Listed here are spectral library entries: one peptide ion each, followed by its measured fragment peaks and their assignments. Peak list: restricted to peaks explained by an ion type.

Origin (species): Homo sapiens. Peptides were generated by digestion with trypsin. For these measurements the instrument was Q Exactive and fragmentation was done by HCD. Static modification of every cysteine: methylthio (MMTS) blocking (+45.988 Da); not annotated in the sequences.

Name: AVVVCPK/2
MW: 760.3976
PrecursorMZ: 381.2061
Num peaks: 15
70.0660 20 P immonium
72.0816 70 V immonium
84.0814 12 K-NH3 immonium
129.1025 14 y1-H2O
130.0866 7 y1-NH3
143.1180 100 a2
147.1129 18 y1
171.1129 35 b2
171.1491 9 int(VV-CO)
199.1442 9 int(VV)
226.1550 6 y2-H2O
244.1657 47 y2
393.1627 23 y3
492.2310 11 y4
591.2992 28 y5
Confidence: 0.99

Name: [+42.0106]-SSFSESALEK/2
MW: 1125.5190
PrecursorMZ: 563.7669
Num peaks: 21
84.0451 5 E-H2O immonium
84.0812 16 K-NH3 immonium
86.0969 54 L/I immonium
102.0552 7 a1
120.0808 100 F immonium
129.1022 24 y1-H2O
130.0861 18 y1-NH3
147.1124 32 y1
199.0710 17 b2-H2O
207.1123 38 int(SF-CO)
235.1073 10 int(SF)
258.1458 10 y2-H2O
276.1554 10 y2
346.1383 10 b3-H2O
389.2412 6 y3
460.2769 5 y4
547.3098 13 y5
676.3510 12 y6
745.3736 4 y7-H2O
763.3811 48 y7
910.4500 6 y8
Confidence: 0.99